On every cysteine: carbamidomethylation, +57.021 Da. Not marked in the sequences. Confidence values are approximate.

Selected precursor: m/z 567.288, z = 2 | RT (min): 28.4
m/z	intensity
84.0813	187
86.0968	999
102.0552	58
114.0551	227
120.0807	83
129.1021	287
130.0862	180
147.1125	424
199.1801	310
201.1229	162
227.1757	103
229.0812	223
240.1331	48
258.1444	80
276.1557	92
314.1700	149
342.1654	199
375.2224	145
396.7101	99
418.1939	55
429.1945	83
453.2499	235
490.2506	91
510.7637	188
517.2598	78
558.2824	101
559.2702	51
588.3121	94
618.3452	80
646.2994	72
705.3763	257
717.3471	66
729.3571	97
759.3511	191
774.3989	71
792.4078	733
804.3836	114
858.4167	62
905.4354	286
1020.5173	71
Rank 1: (+42.01)-ADLSSKDVEK [confident]
Elemental formula: C47H80N12O20 | Share of listed intensity explained: 80% | Backbone bonds with an ion: 9 of 9 | Protein match: Myosin light chain alkali (A0A7M7HFB4) | Position in protein: 2-11 | Taxon: Nasonia vitripennis | Observed mass: 1132.561 Da | Residues whose order the peaks leave open: none
Matched peaks: 147.11 = y1 +K | 276.16 = y2 +E | 375.22 = y3 +V | 490.25 = y4 +D | 618.35 = y5 +K | 705.38 = y6 +S | 792.41 = y7 +S | 396.71 = y7^2 | 453.25 = y8^2 +L | 1020.52 = y9 +D | 510.76 = y9^2 | 114.06 = b1 +(+42.01)-A | 229.08 = b2 +D | 342.17 = b3 +L | 429.19 = b4 +S | 759.35 = b7 +SKD | 858.42 = b8 +V | 129.10 = y1-H2O | 130.09 = y1-NH3 | 258.14 = y2-H2O | 774.40 = y7-H2O | 314.17 = a3 | 558.28 = p-H2O^2 | 201.12 = internal LS | 418.19 = internal SSKD | 84.08 = Imm-K-NH3 | 86.10 = Imm-L/I | 102.06 = Imm-E

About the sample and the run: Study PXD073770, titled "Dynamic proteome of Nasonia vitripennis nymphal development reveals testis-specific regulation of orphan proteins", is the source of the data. Organism of origin: Nasonia vitripennis. Protease for the digest: trypsin. For these measurements the instrument was Q Exactive HF.